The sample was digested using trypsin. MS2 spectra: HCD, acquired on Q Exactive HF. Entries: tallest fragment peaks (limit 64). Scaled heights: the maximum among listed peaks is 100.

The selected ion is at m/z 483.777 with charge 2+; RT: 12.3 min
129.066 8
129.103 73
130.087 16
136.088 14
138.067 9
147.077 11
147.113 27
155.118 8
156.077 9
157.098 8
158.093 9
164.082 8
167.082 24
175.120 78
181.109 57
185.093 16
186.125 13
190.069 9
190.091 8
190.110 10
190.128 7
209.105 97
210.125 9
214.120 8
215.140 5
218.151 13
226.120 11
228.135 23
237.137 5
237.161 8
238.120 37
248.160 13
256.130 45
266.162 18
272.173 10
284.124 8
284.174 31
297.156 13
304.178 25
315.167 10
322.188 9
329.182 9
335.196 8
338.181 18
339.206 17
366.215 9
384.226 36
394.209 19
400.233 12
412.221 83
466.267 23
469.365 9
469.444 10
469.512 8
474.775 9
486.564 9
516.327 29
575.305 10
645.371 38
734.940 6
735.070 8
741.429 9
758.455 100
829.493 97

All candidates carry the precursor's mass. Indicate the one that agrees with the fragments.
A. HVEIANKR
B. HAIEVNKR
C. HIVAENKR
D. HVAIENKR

Answer: B (HAIEVNKR).

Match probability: 99%
Identified fragments: {"158.093": "y(1)-NH3", "175.120": "y(1)", "181.109": "a(2)", "186.125": "internal VN-CO", "209.105": "b(2)", "214.120": "internal VN", "226.120": "b(4)^2", "304.178": "b(3)-H2O", "322.188": "b(3)", "400.233": "y(3)-NH3", "474.775": "p-H2O^2", "516.327": "y(4)", "645.371": "y(5)", "741.429": "y(6)-NH3", "758.455": "y(6)", "829.493": "y(7)"}